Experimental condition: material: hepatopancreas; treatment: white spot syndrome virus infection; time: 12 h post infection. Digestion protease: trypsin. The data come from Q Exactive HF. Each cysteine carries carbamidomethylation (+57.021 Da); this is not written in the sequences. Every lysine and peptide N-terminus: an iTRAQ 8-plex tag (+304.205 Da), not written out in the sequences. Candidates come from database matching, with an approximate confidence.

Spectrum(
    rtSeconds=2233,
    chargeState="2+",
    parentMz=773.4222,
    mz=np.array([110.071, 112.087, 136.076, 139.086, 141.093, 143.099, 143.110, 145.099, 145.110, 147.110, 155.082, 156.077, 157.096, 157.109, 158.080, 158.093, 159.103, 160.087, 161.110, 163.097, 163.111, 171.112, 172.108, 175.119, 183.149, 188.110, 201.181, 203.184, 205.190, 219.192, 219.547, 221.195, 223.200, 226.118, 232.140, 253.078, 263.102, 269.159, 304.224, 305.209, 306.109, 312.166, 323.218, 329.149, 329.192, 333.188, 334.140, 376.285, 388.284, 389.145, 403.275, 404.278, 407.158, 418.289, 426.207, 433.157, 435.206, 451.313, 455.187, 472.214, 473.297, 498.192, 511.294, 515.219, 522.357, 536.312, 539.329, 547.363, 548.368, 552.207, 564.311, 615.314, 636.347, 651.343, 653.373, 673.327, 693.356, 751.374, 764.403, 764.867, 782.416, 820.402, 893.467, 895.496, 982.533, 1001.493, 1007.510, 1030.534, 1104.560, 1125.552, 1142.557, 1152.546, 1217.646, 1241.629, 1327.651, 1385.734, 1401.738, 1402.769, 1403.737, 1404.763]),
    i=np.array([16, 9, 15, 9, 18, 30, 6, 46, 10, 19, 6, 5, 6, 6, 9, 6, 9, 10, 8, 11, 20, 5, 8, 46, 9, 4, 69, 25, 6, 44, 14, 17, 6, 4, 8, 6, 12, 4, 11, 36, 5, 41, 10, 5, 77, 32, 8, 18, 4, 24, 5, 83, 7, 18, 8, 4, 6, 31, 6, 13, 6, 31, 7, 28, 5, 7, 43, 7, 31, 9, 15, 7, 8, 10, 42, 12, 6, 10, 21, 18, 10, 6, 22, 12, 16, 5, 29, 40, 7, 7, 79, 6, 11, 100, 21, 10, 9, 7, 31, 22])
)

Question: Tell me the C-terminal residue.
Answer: Arginine, i.e. R.

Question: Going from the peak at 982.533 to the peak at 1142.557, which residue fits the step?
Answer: The spacing comes out at 160.024. That corresponds to cysteine (C) with carbamidomethylation, residue mass 160.031.

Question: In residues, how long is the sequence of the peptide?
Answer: It has 11 residues.

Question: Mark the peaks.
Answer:
175.119	y1 +R
232.140	y2 +G
329.192	y3 +P
539.329	y5 +PI
653.373	y6 +N
782.416	y7 +E
895.496	y8 +L
982.533	y9 +S
1142.557	y10 +C
404.278	b1 +V
564.311	b2 +C
651.343	b3 +S
893.467	b5 +LE
1007.510	b6 +N
1104.560	b7 +P
1217.646	b8 +I
157.109	y1-H2O
158.093	y1-NH3
312.166	y3-NH3
636.347	y6-NH3
376.285	a1
536.312	a2
112.087	imm. R-NH3

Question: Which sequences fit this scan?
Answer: VCSLENPIPGR
Estimated confidence: 0.99
Alternatives: none in contention